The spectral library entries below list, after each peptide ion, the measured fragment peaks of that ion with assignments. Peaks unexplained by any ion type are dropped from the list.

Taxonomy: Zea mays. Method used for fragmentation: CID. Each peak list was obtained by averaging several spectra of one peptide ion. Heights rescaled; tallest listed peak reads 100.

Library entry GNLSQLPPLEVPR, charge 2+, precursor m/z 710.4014
272.165	2	y2
285.150	3	b3
354.169	2	b4-H2O
355.155	2	b4-NH3
371.234	3	y3
372.180	3	b4
404.236	4	y7^2
404.733	3	y7^2 M+1
482.226	5	b5-H2O
483.219	4	b5-NH3
484.229	1	b5-NH3 M+1
500.238	7	b5
500.272	2	y4
585.326	8	a6
595.309	8	b6-H2O
596.295	16	b6-NH3
613.320	22	b6
693.362	2	b7-NH3
701.387	2	p-H2O^2
790.435	2	y7-NH3
807.459	100	y7
920.542	17	y8
1048.603	6	y9
1135.630	7	y10
1148.617	1	b11
Confidence: very strong, 99%

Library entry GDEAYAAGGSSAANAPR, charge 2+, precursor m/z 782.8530
302.093	9	b3
373.129	20	b4
457.245	8	y4
528.283	12	y5
536.191	29	b5
579.231	11	a6
596.778	9	y13^2
599.319	10	y6
607.227	33	b6
660.252	9	b7-H2O
678.263	36	b7
686.345	20	y7
735.284	15	b8
773.380	21	y8
773.831	15	p-H2O^2
792.306	9	b9
830.399	31	y9
887.418	100	y10
958.458	81	y11
1029.493	56	y12
1192.553	13	y13
Confidence: very strong, 99%

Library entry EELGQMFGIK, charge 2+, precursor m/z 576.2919
231.095	5	a2
259.087	6	b2
260.191	4	y2
299.168	4	internal-LGQ
317.212	4	y3
354.158	5	b3-H2O
428.214	7	internal-ELGQ
438.725	4	y8-NH3^2
447.242	4	y8^2
464.279	20	y4
595.322	41	y5
688.303	6	b6
706.353	6	y6-NH3
723.378	11	y6
763.369	21	y7-NH3
780.398	100	y7
893.479	54	y8
1022.548	5	y9
Confidence: very strong, 99%

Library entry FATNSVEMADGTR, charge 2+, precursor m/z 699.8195
219.108	6	b2
285.113	5	internal-TNS-H2O
303.123	5	internal-TNS
320.154	9	b3
333.182	11	y3
416.185	5	b4-H2O
434.196	6	b4
448.208	12	y4
493.232	4	a5
503.216	11	b5-H2O
519.244	25	y5
521.227	12	b5
531.231	5	y10-H2O^2
581.753	11	y11-H2O^2
582.248	12	y11-NH3^2
590.758	16	y11^2
592.300	4	a6
602.282	12	b6-H2O
603.274	8	b6-NH3
617.271	8	y12-H2O^2
620.294	7	b6
650.282	43	y6
690.805	34	p-H2O^2
731.325	4	b7-H2O
732.314	4	b7-NH3
749.336	6	b7
761.314	8	y7-H2O
779.323	100	y7
878.391	47	y8
947.412	4	y9-H2O
965.422	47	y9
1062.444	5	y10-NH3
1079.462	28	y10
1163.487	6	y11-NH3
1180.511	21	y11
1251.552	5	y12
Confidence: very strong, 99%

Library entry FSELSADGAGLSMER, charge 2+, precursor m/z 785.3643
235.101	11	b2
346.134	29	b3-H2O
364.143	41	b3
449.234	22	a4
477.226	33	b4
522.228	29	y4
546.248	20	b5-H2O
564.258	16	b5
617.284	14	b6-H2O
635.308	14	b6
668.300	16	y13^2
668.798	23	y13^2 M+1
692.328	71	y6
750.322	21	b7
763.364	20	y7
776.345	26	p-H2O^2
807.342	14	b8
820.388	60	y8
860.365	13	b9-H2O
878.370	14	b9
935.414	92	b10
1006.451	58	y10
1048.475	8	b11
1075.460	7	y11-H2O
1093.479	100	y11
1206.563	21	y12
1335.608	9	y13
Confidence: very strong, 99%